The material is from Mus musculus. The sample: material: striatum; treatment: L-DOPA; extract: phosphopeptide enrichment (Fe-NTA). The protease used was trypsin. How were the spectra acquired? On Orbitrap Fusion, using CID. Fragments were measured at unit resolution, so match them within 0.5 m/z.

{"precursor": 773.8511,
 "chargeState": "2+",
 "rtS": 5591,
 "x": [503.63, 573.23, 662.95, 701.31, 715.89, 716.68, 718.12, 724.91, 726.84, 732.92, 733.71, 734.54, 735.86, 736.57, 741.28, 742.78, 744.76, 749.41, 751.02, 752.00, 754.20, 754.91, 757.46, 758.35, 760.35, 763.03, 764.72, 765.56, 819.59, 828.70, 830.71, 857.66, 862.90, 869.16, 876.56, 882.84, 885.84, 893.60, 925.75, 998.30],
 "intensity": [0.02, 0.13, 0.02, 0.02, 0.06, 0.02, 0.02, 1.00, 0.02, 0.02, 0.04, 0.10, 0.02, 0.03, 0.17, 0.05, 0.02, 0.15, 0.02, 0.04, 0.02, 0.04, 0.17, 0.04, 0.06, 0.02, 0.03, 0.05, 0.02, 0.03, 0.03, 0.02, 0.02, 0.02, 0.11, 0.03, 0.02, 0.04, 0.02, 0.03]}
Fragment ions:
- 876.56: y(9)
- 573.23: b(3)-H3PO4
- 757.46: a(5)
- 724.91: p-H3PO4^2+
Sequence: (tmt)-EMT(ph)GGAMNSALR
Estimated confidence: 0.85
Modifications: a TMT 6/10/11-plex tag on the N-terminus and phosphorylation on T3; Theoretical neutral mass: 1545.6884 Da; Precursor error: -0.5 ppm; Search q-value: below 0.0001; Protein: Regulator of G-protein signaling 14 (Rgs14, P97492); Taxon: Mus musculus; Precursor neutral mass: 1545.688 Da; Order not fixed by the main ion series: E1-T3, G4-R12